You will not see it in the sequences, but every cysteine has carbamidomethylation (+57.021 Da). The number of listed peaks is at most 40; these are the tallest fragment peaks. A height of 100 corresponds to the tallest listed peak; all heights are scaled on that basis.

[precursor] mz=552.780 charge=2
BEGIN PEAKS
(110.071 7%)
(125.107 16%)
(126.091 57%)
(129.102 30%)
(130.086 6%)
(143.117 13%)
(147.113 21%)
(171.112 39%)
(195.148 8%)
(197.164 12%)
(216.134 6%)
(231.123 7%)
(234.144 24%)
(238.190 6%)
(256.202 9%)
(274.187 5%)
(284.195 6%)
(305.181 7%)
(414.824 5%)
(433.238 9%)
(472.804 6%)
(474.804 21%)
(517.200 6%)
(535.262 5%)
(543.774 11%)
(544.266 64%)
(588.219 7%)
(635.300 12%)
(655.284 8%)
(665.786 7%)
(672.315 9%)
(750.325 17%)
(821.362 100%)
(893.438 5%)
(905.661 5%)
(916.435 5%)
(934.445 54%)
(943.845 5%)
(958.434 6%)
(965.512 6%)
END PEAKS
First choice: (ac)-KLADSDQASK (99%)
PTMs: acetylation on the N-terminus; Molecular formula: C45H77N13O19; Theoretical neutral mass: 1103.5459 Da; Backbone bonds with an ion: 8 of 9; Protein: Nuclear mitotic apparatus protein 1 (NUMA1, Q14980); Taxon: Homo sapiens; Precursor neutral mass: 1103.545 Da; Order not shown by the fragments: S5-D6
Fragment annotation: 129.102 is y(1)-18 | 130.086 is y(1)-17 | 143.117 is a(1) | 147.113 is y(1) | 171.112 is b(1) | 216.134 is y(2)-18 | 234.144 is y(2) | 256.202 is a(2) | 284.195 is b(2) | 305.181 is y(3) | 433.238 is y(4) | 543.774 is prec-18(2+) | 544.266 is prec-17(2+) | 635.300 is y(6) | 672.315 is b(6) | 750.325 is y(7) | 821.362 is y(8) | 916.435 is y(9)-18 | 934.445 is y(9)

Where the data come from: Sampled organism(s): Homo sapiens. The protease here was trypsin. Fragmentation by HCD.